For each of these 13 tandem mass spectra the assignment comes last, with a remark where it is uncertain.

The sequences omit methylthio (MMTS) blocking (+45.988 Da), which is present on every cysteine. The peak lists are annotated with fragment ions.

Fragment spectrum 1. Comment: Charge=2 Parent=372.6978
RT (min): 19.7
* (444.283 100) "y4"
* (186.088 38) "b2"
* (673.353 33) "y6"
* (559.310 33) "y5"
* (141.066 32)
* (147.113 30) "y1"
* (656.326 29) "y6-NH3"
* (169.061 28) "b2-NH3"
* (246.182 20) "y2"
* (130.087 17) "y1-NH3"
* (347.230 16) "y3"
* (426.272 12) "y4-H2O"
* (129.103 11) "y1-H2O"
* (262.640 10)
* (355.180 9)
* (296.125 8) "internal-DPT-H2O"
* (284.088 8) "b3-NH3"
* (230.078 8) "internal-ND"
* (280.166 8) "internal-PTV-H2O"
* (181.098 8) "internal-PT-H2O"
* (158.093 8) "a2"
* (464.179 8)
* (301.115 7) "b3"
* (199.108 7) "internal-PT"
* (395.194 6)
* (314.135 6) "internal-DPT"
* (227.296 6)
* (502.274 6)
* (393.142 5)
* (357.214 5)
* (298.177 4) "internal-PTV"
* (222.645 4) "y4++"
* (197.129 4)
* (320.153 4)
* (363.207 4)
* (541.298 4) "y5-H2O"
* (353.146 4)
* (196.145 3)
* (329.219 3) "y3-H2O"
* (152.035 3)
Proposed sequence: ANDPTVK
Confidence: 0.99
Not ruled out: none
Precursor mass error: -0.4 ppm
Specificity: one end was not made by the enzyme

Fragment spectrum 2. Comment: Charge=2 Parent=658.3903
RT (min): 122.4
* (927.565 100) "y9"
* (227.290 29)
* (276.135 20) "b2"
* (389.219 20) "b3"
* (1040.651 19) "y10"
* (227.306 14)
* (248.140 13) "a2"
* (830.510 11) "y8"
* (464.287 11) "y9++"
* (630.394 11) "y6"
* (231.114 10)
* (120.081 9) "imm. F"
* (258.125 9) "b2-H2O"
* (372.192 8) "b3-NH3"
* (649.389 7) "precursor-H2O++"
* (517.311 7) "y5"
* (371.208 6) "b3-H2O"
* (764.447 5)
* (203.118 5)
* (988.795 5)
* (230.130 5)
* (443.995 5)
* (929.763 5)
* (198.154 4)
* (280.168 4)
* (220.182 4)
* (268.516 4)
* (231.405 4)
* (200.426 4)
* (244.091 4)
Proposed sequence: QFLPSIISAALR
Confidence: 0.90
Not ruled out: none
Precursor mass error: +0.1 ppm
Specificity: one end was not made by the enzyme

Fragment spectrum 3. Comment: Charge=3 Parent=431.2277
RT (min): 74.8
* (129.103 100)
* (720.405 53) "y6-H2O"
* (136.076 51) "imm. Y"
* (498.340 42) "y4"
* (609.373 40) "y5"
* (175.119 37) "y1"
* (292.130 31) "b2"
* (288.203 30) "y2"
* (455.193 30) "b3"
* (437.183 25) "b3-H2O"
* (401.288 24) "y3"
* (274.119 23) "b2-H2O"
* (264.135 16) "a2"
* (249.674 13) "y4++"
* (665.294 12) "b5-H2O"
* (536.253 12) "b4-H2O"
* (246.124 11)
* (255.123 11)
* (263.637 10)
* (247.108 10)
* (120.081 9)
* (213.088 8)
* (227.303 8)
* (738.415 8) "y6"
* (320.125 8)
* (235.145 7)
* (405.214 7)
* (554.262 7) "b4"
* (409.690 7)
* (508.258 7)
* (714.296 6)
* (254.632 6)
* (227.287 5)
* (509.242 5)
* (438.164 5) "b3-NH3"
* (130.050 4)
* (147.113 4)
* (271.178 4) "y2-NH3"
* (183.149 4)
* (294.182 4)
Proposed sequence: QYYVEE(-18.01)PLLR
Confidence: 0.80
Not ruled out: QYYVE(-18.01)EPLLR (confidence 0.10)
Positional isomers that this scan does not fully resolve.

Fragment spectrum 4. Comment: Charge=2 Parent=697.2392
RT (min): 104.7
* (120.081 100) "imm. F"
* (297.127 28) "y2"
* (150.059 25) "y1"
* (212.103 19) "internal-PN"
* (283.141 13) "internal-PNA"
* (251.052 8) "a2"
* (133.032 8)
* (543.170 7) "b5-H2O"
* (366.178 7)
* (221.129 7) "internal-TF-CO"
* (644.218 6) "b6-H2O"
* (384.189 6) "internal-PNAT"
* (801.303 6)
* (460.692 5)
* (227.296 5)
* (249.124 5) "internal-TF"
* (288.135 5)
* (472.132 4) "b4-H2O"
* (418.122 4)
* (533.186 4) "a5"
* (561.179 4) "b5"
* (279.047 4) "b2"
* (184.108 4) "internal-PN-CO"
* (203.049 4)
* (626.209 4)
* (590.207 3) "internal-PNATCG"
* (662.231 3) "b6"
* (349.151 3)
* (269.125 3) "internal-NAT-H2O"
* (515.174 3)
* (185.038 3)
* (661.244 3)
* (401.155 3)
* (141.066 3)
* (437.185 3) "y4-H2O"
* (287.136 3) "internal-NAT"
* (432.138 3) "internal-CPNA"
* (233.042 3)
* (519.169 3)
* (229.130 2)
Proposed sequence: ECPNATCGAGTFM
Confidence: 0.90
Not ruled out: none
Precursor mass error: -0.2 ppm
Specificity: one end was not made by the enzyme

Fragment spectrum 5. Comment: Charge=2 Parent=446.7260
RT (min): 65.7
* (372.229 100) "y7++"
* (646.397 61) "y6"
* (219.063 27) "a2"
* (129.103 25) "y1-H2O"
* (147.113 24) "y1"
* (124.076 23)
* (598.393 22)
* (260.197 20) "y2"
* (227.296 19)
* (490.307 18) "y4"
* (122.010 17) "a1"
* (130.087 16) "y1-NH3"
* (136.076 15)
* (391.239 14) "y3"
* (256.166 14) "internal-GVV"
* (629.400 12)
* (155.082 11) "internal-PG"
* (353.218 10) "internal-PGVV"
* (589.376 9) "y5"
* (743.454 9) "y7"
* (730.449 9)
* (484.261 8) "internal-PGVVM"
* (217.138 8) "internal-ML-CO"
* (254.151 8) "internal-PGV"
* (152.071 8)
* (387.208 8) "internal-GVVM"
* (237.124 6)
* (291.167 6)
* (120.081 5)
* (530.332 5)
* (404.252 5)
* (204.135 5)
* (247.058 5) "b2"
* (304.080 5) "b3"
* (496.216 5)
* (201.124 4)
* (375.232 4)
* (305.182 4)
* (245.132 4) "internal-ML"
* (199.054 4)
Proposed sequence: CPGVVMLK
Confidence: 0.99
Not ruled out: none
Precursor mass error: -0.7 ppm
Specificity: one end was not made by the enzyme

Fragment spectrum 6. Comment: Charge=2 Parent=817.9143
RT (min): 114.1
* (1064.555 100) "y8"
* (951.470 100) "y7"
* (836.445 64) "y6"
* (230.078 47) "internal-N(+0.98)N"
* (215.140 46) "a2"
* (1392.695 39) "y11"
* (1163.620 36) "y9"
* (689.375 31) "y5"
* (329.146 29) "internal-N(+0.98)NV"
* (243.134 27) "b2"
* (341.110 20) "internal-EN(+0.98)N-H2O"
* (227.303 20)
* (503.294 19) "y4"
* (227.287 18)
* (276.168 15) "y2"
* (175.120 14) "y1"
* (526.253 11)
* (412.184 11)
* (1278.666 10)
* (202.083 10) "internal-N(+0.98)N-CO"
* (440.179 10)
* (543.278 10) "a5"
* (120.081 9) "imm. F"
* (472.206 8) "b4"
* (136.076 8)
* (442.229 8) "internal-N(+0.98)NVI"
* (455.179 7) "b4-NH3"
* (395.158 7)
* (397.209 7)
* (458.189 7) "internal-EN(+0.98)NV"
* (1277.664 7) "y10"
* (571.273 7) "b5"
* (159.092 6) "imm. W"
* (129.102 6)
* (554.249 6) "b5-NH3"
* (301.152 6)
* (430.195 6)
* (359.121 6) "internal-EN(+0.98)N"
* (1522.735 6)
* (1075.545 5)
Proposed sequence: LEN(+0.98)NVIDFWNITR
Confidence: 0.80
Not ruled out: LENN(+0.98)VIDFWNITR (confidence 0.15)
Positional isomers that this scan does not fully resolve.

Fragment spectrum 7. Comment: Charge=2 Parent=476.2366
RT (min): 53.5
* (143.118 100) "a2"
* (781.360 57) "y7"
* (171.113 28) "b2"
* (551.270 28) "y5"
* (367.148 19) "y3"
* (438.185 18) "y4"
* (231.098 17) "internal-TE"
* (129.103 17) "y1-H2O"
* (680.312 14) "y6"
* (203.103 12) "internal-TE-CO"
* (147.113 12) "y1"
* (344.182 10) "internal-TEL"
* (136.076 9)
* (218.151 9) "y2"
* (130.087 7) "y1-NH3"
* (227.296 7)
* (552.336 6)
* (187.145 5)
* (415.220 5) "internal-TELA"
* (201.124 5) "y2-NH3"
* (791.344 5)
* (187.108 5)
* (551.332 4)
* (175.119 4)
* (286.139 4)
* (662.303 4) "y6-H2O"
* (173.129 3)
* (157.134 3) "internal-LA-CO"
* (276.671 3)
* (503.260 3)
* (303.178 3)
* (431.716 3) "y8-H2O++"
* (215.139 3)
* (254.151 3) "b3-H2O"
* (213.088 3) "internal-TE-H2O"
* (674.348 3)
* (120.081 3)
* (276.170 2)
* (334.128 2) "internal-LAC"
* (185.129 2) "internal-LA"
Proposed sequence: AVTELACAK
Confidence: 0.99
Not ruled out: none
Precursor mass error: +2.2 ppm
Specificity: one end was not made by the enzyme

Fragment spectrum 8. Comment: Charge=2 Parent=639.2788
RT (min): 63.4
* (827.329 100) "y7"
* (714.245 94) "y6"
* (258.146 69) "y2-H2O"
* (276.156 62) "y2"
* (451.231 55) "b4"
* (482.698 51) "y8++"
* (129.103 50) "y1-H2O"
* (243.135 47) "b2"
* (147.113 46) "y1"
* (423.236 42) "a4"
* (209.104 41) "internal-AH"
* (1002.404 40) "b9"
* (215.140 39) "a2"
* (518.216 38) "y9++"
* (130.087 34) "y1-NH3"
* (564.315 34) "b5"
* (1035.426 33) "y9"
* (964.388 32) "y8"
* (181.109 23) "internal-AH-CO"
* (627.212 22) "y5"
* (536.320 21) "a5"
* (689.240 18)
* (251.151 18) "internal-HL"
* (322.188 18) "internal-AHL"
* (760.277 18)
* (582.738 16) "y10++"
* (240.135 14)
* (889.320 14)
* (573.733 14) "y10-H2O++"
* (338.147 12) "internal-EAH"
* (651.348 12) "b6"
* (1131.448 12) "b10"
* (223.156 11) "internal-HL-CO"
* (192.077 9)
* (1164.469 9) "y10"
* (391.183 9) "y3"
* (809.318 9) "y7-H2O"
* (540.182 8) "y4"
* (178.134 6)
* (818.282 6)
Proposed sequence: LEAHLSSCDEK
Confidence: 0.99
Not ruled out: none
Precursor mass error: +0.2 ppm
Specificity: one end was not made by the enzyme

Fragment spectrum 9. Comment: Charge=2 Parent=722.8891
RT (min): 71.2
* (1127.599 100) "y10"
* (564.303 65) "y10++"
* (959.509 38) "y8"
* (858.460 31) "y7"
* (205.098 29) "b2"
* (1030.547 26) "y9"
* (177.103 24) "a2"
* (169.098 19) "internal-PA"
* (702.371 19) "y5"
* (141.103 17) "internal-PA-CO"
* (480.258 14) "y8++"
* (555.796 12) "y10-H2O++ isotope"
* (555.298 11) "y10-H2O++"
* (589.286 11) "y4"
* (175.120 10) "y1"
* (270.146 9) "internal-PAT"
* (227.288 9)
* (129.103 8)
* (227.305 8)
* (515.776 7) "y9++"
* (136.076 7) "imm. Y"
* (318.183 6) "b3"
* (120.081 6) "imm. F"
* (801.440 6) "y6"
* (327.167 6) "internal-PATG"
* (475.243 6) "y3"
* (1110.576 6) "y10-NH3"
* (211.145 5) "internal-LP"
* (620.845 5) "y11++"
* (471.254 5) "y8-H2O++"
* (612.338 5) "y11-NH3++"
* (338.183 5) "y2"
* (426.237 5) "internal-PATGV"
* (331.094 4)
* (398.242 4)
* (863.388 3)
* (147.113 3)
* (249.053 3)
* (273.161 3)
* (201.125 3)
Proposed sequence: GFLPATGVLNHYR
Confidence: 0.99
Not ruled out: none
Precursor mass error: +0.9 ppm

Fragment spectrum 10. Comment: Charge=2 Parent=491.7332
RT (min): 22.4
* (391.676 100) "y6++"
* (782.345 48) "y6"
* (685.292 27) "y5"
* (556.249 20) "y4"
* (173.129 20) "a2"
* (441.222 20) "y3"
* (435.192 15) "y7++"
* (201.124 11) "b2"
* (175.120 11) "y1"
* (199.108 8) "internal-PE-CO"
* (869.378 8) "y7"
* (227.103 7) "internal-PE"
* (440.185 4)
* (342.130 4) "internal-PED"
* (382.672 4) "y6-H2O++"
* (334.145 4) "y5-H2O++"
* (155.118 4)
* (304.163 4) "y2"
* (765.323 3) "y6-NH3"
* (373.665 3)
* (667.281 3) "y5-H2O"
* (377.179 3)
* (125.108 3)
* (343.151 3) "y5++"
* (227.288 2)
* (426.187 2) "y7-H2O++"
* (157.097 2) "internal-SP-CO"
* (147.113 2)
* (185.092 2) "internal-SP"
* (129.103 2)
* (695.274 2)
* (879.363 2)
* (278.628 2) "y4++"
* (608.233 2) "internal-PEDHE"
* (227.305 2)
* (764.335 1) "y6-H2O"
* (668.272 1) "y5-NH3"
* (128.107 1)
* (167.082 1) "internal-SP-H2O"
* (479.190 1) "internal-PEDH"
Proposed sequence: LSPEDHER
Confidence: 0.99
Not ruled out: none
Precursor mass error: +0.3 ppm
Specificity: one end was not made by the enzyme

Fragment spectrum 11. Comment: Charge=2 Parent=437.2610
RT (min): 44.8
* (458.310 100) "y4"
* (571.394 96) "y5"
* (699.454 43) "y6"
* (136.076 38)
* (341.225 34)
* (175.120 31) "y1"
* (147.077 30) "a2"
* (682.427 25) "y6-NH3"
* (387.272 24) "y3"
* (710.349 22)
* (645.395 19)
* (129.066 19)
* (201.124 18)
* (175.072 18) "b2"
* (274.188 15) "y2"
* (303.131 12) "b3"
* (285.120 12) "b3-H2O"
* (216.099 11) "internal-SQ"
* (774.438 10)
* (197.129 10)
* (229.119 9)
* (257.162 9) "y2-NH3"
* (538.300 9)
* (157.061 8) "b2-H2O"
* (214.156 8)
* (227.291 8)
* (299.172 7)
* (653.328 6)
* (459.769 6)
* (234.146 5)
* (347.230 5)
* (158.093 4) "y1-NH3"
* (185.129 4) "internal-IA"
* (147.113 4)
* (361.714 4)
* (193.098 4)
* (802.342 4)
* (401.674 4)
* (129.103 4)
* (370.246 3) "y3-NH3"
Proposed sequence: SSQIALVR
Confidence: 0.99
Not ruled out: none
Precursor mass error: -0.6 ppm

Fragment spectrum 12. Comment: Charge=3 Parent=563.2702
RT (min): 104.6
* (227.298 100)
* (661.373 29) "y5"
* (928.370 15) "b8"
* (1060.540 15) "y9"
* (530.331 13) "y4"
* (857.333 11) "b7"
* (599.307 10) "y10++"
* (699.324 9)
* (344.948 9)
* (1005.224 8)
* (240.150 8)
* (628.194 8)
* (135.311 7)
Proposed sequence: IDCIHNN(+0.98)AVMELLR
Confidence: 0.50
Not ruled out: IDCIHN(+0.98)NAVMELLR (confidence 0.40)
Positional isomers that this scan does not fully resolve.

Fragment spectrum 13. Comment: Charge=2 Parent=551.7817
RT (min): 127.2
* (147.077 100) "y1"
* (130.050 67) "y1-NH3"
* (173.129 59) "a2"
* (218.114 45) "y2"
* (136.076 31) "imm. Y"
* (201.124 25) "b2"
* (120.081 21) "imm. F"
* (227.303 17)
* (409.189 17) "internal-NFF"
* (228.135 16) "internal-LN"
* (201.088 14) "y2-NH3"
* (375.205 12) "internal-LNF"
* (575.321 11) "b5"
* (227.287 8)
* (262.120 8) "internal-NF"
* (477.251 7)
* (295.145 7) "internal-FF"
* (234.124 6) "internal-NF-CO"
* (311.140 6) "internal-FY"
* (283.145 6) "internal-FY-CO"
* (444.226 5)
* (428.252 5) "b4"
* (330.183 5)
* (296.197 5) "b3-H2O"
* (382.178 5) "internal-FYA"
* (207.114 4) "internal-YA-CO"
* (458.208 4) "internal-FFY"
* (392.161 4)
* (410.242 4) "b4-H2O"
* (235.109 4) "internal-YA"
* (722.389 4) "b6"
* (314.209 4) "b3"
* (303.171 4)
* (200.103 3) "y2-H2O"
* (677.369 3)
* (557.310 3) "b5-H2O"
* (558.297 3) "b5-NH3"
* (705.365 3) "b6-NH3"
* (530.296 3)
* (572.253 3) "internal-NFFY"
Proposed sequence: SLLNFFYAQ
Confidence: 0.99
Not ruled out: none
Precursor mass error: -0.6 ppm
Specificity: one end was not made by the enzyme

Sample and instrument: The sample was prepared from Arabidopsis thaliana. Conditions of this sample: strain: Col-0; material: seedlings, 7-day-old; extract: streptavidin pull-down of biotinylated proteins, on-bead trypsin digest. The proteins underwent trypsin digestion. The instrument in this experiment was Orbitrap Exploris 480; ions were fragmented by HCD.